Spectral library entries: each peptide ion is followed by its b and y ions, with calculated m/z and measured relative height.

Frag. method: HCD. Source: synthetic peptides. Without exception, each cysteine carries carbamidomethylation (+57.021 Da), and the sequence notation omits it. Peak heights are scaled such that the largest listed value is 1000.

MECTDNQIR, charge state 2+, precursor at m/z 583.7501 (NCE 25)
mz 175.119 intens 185 "y1"
mz 261.090 intens 415 "b2"
mz 288.203 intens 120 "y2"
mz 416.262 intens 36 "y3"
mz 421.121 intens 199 "b3"
mz 453.709 intens 482 "y7^2"
mz 518.230 intens 118 "y8^2"
mz 530.305 intens 177 "y4"
mz 645.331 intens 226 "y5"
mz 746.379 intens 474 "y6"
mz 906.410 intens 1000 "y7"
mz 1035.452 intens 306 "y8"

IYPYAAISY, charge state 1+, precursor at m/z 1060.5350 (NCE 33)
mz 182.081 intens 37 "y1"
mz 269.113 intens 238 "y2"
mz 277.155 intens 427 "b2"
mz 374.207 intens 366 "b3"
mz 382.197 intens 48 "y3"
mz 453.234 intens 22 "y4"
mz 524.271 intens 33 "y5"
mz 537.271 intens 112 "b4"
mz 608.308 intens 298 "b5"
mz 679.345 intens 1000 "b6"
mz 784.388 intens 279 "y7"
mz 792.429 intens 98 "b7"
mz 879.461 intens 19 "b8"
mz 947.451 intens 28 "y8"

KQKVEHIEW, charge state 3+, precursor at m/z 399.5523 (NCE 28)
mz 205.097 intens 971 "y1"
mz 257.161 intens 58 "b2"
mz 334.140 intens 42 "y2"
mz 375.716 intens 505 "b6^2"
mz 432.259 intens 554 "b7^2"
mz 496.780 intens 1000 "b8^2"
mz 534.777 intens 66 "y8^2"
mz 750.426 intens 179 "b6"

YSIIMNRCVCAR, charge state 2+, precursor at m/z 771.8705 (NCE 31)
mz 175.119 intens 1000 "y1"
mz 246.156 intens 193 "y2"
mz 251.103 intens 553 "b2"
mz 364.187 intens 528 "b3"
mz 406.187 intens 244 "y3"
mz 411.197 intens 146 "y6^2"
mz 468.219 intens 109 "y7^2"
mz 477.271 intens 262 "b4"
mz 505.255 intens 172 "y4"
mz 533.739 intens 125 "y8^2"
mz 590.281 intens 190 "y9^2"
mz 646.823 intens 313 "y10^2"
mz 665.286 intens 453 "y5"
mz 690.339 intens 237 "y11^2"
mz 878.455 intens 139 "b7"
mz 935.430 intens 70 "y7"
mz 1038.486 intens 130 "b8"
mz 1066.470 intens 66 "y8"
mz 1137.554 intens 327 "b9"
mz 1297.585 intens 163 "b10"
mz 1368.622 intens 309 "b11"

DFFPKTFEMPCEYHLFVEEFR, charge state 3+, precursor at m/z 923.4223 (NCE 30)
mz 175.119 intens 149 "y1"
mz 263.103 intens 877 "b2"
mz 322.187 intens 595 "y2"
mz 410.171 intens 119 "b3"
mz 451.230 intens 199 "y3"
mz 507.224 intens 38 "b4"
mz 538.780 intens 314 "y8^2"
mz 580.273 intens 265 "y4"
mz 620.311 intens 121 "y9^2"
mz 679.341 intens 322 "y5"
mz 736.366 intens 138 "b6"
mz 764.848 intens 77 "y11^2"
mz 813.375 intens 878 "y12^2"
mz 826.409 intens 1000 "y6"
mz 878.895 intens 332 "y13^2"
mz 915.387 intens 160 "b14^2"
mz 939.493 intens 792 "y7"
mz 943.416 intens 127 "y14^2"
mz 971.929 intens 71 "b15^2"
mz 1012.477 intens 109 "b8"
mz 1016.950 intens 228 "y15^2"
mz 1045.463 intens 52 "b16^2"
mz 1067.474 intens 383 "y16^2"
mz 1076.552 intens 373 "y8"
mz 1131.522 intens 187 "y17^2"
mz 1143.518 intens 132 "b9"
mz 1159.518 intens 39 "b18^2"
mz 1180.048 intens 487 "y18^2"
mz 1224.040 intens 39 "b19^2"
mz 1239.616 intens 207 "y9"
mz 1240.571 intens 102 "b10"
mz 1368.658 intens 72 "y10"
mz 1528.689 intens 71 "y11"
mz 1529.644 intens 78 "b12"
mz 1625.742 intens 299 "y12"
mz 1692.707 intens 46 "b13"
mz 1756.782 intens 47 "y13"

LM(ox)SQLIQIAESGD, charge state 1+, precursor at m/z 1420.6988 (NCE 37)
mz 191.066 intens 82 "y2"
mz 261.127 intens 878 "b2"
mz 278.098 intens 90 "y3"
mz 348.159 intens 283 "b3"
mz 476.217 intens 1000 "b4"
mz 589.301 intens 569 "b5"
mz 702.385 intens 88 "b6"

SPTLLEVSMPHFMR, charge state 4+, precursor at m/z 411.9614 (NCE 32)
mz 175.119 intens 124 "y1"
mz 185.092 intens 111 "b2"
mz 286.140 intens 205 "b3"
mz 295.647 intens 223 "y4^2"
mz 306.159 intens 88 "y2"
mz 344.173 intens 741 "y5^2"
mz 399.224 intens 244 "b4"
mz 409.694 intens 18 "y6^2"
mz 453.228 intens 302 "y3"
mz 502.744 intens 20 "y8^2"
mz 512.308 intens 69 "b5"
mz 590.287 intens 241 "y4"
mz 687.340 intens 1000 "y5"
mz 905.412 intens 136 "y7"